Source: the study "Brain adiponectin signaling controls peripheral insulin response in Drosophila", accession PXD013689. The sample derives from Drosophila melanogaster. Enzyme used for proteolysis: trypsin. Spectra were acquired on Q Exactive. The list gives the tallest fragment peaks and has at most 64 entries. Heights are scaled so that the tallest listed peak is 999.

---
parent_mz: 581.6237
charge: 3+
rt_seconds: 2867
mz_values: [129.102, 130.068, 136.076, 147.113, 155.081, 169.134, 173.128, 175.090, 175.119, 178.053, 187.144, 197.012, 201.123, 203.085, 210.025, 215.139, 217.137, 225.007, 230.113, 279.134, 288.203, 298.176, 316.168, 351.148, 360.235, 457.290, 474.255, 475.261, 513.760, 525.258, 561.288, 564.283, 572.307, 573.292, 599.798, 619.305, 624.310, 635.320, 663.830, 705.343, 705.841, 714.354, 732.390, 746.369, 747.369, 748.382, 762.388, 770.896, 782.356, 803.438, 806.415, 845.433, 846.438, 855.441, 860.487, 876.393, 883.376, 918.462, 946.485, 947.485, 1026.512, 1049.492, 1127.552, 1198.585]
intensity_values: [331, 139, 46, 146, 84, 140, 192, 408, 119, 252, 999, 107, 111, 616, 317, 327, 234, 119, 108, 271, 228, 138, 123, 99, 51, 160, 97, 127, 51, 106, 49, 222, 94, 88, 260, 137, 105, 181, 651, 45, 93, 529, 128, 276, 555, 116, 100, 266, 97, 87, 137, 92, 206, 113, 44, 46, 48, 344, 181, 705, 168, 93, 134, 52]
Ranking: {"MALTGAATGNSSSHGPRK": "confident, 99%"}
Modifications: none | Theoretical neutral mass: 1741.8530 Da | Backbone bonds with an ion: 11 of 17 | Protein match: Protein smoothened (smo, P91682) | Protein positions: 648-665 | Organism: Drosophila melanogaster | Precursor neutral mass: 1741.849 Da
Fragment assignments: {"y1-H2O+": 129.102, "y1+": 147.113, "a2+": 175.090, "b2+": 203.085, "int TGA": 230.113, "b3+": 316.168, "y4+": 457.290, "y10++": 513.760, "y11++": 564.283, "y12++": 599.798, "y13++": 635.320, "y14++": 663.830, "y15-H2O++": 705.343, "y15-NH3++": 705.841, "y15++": 714.354, "y16-NH3++": 762.388, "y16++": 770.896, "y17++": 806.415, "y8+": 855.441, "y10+": 1026.512, "y11+": 1127.552, "y12+": 1198.585}
Looks chimeric with: TITVGQSPTEK, charge 2, m/z 580.81; its peaks: b2+ 215.139, y4+ 474.255, y5+ 561.288, y7+ 746.369, y8+ 845.433, y9+ 946.485